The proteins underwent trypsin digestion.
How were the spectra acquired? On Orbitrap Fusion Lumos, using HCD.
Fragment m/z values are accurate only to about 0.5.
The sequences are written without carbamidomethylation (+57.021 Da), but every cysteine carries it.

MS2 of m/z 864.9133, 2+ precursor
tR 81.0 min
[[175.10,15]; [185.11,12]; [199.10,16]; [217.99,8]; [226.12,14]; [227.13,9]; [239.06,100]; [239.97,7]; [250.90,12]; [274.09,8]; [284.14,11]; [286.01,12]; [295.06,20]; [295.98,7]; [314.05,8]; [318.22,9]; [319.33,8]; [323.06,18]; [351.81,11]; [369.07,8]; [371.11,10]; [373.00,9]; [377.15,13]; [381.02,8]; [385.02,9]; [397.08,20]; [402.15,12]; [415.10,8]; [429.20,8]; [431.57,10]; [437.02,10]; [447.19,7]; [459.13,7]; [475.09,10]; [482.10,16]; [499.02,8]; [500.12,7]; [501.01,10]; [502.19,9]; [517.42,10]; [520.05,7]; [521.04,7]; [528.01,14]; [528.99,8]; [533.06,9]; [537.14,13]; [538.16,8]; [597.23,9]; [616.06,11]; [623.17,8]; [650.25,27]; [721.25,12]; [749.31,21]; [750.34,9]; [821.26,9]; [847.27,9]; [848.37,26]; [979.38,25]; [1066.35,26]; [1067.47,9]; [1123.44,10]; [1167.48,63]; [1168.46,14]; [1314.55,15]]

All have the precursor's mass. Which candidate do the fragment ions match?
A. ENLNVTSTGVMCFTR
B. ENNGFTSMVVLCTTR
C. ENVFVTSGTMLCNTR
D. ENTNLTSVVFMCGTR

B; ENNGFTSMVVLCTTR. Count the b and y ions that match: 1 for A, 11 for B, 3 for C and 3 for D.

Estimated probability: 99%
Marked peaks:
175.10 y1
377.15 y3
397.08 b4-H2O
415.10 b4
520.05 y4-NH3
537.14 y4
650.25 y5
749.31 y6
750.34 y6 13C
848.37 y7
979.38 y8
1066.35 y9
1067.47 y9 13C
1167.48 y10
1168.46 y10 13C
1314.55 y11